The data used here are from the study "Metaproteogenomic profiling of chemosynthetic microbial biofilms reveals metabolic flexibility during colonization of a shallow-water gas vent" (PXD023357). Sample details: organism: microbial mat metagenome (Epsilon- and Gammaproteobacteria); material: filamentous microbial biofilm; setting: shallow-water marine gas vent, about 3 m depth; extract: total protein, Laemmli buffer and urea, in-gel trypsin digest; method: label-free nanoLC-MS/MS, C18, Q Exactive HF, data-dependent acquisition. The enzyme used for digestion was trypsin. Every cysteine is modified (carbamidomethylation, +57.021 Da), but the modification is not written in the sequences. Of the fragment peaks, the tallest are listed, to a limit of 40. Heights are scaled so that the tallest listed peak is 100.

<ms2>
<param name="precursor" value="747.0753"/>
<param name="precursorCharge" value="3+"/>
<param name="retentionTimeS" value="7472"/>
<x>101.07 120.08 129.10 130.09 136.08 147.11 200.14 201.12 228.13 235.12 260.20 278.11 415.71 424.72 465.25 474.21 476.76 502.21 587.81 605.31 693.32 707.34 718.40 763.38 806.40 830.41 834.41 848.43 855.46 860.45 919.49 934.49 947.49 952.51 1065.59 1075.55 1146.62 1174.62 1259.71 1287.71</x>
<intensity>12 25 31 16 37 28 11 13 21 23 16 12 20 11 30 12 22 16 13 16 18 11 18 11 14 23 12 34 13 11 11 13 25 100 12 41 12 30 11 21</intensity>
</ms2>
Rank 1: RGEYLGATVQVIPHITDEIK [99%]
Mods: none; Error: +1.4 ppm; Cleavages seen: 10 of 19; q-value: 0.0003; Residues the ladder does not order: R1-T8, T16-E18
Assigned peaks: 147.11 [y1]; 260.20 [y2]; 605.31 [y5]; 718.40 [y6]; 855.46 [y7]; 952.51 [y8]; 476.76 [y8(2+)]; 1065.59 [y9]; 848.43 [b8]; 424.72 [b8(2+)]; 947.49 [b9]; 1075.55 [b10]; 1174.62 [b11]; 587.81 [b11(2+)]; 1287.71 [b12]; 129.10 [y1-H2O]; 130.09 [y1-NH3]; 934.49 [y8-H2O]; 830.41 [b8-H2O]; 415.71 [b8-H2O(2+)]; 465.25 [b9-H2O(2+)]; 1146.62 [a11]; 1259.71 [a12]; 200.14 [int(VQ-CO)]; 201.12 [int(TV)]; 228.13 [int(VQ)]; 235.12 [int(PH)]; 693.32 [int(PHITDE)]; 101.07 [imm Q]; 136.08 [imm Y]